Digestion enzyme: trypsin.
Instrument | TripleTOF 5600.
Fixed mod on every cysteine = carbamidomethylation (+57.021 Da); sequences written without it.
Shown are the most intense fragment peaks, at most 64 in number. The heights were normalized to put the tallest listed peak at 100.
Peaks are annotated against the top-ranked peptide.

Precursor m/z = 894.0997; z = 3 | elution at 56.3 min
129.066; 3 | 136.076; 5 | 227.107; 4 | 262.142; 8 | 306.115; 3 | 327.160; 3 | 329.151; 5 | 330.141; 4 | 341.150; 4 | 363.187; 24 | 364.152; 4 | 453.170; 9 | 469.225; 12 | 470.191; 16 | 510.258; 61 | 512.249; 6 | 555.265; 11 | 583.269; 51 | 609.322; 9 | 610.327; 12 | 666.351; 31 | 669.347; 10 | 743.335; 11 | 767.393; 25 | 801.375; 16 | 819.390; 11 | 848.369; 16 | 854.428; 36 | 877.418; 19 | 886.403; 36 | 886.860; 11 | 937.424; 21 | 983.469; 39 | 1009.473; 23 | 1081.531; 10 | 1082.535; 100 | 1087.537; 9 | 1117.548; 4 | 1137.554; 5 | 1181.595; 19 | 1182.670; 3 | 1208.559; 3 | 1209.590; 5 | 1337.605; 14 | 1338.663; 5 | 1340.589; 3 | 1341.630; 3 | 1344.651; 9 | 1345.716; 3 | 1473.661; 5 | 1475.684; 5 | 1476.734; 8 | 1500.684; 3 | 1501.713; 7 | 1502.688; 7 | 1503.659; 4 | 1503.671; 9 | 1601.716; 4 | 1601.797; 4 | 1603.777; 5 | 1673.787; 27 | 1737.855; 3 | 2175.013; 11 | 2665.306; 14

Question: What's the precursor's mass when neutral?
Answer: The expression (m/z − 1.00728) × 3 evaluates to 2679.277 Da.

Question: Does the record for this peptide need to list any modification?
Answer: None to report.

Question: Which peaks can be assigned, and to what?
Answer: 262.142 [y2 +DK]; 363.187 [y3 +T]; 510.258 [y4 +F]; 609.322 [y5 +V]; 666.351 [y6 +G]; 767.393 [y7 +T]; 854.428 [y8 +S]; 983.469 [y9 +E]; 1082.535 [y10 +V]; 1181.595 [y11 +V]; 1344.651 [y12 +Y]; 1601.797 [y15 +GAE]; 801.375 [y15 2+]; 341.150 [b3 +NPE]; 470.191 [b4 +E]; 583.269 [b5 +I]; 937.424 [b8 +PWA]; 453.170 [b4-NH3]; 129.066 [int. AG]; 364.152 [int. AEY]; 136.076 [imm Y]

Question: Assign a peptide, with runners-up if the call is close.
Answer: NPEEIPWAAAGAEYVVESTGVFTDK
Certainty: secure
Could also be: none close

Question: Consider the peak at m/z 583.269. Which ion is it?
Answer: The ion b5 gives the peak at m/z 583.269; it corresponds to the first 5 residues (NPEEI), charge 1+.

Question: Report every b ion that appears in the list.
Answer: b3, b4, b5 and b8.